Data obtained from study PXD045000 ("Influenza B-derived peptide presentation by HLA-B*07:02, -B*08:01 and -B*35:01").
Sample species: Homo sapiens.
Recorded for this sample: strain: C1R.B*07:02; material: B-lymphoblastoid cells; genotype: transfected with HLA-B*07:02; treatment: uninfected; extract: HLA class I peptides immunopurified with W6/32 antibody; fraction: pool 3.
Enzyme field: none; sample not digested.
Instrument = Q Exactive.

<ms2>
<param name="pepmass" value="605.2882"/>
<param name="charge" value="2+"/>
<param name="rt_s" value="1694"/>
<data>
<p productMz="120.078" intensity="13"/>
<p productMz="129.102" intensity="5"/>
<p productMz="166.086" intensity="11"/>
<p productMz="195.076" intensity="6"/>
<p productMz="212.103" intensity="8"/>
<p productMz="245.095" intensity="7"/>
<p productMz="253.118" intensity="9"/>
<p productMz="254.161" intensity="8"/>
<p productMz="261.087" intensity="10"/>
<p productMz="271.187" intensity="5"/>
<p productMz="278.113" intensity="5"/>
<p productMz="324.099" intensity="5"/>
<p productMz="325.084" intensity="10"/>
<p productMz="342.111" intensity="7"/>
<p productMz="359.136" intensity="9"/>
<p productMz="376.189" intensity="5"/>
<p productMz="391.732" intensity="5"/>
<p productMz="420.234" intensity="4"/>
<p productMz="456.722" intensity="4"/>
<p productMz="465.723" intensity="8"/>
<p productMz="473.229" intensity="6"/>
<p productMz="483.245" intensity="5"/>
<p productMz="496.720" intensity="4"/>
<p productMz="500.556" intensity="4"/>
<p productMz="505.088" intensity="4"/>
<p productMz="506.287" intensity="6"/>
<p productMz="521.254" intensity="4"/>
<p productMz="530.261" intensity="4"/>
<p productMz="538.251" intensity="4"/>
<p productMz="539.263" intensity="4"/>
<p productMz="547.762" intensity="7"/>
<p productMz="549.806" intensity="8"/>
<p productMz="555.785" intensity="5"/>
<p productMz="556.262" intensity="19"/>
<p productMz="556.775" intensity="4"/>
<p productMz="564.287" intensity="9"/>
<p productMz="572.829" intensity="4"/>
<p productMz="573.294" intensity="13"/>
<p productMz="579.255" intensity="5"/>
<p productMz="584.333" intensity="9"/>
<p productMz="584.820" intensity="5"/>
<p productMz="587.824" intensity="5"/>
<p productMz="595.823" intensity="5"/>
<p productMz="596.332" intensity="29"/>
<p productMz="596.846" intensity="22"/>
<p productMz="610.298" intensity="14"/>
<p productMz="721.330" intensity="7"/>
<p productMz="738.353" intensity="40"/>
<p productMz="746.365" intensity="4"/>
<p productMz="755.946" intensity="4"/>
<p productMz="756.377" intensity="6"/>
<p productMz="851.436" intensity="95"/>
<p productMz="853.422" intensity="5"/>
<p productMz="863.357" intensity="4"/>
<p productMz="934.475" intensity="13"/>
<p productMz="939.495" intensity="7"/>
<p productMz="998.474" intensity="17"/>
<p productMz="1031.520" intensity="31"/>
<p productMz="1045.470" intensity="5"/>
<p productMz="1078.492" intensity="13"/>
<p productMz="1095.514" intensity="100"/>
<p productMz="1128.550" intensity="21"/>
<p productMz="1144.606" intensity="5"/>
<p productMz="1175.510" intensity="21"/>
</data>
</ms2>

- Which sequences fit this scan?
  - NPM[Oxidation]IQRNSSF (prob. 0.99)

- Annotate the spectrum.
  166.086 y1 +F | 253.118 y2 +S | 610.298 y5 +RNS | 738.353 y6 +Q | 851.436 y7 +I | 998.474 y8 +M[Oxidation] | 1095.514 y9 +P | 212.103 b2 +NP | 359.136 b3 +M[Oxidation] | 756.377 b6 +IQR | 721.330 y6-NH3 | 934.475 y8-CH4SO | 1031.520 y9-CH4SO | 1078.492 y9-NH3 | 539.263 y9-H2O²⁺ | 195.076 b2-NH3 | 342.111 b3-NH3 | 245.095 internal PM[Oxidation] | 120.078 immonium F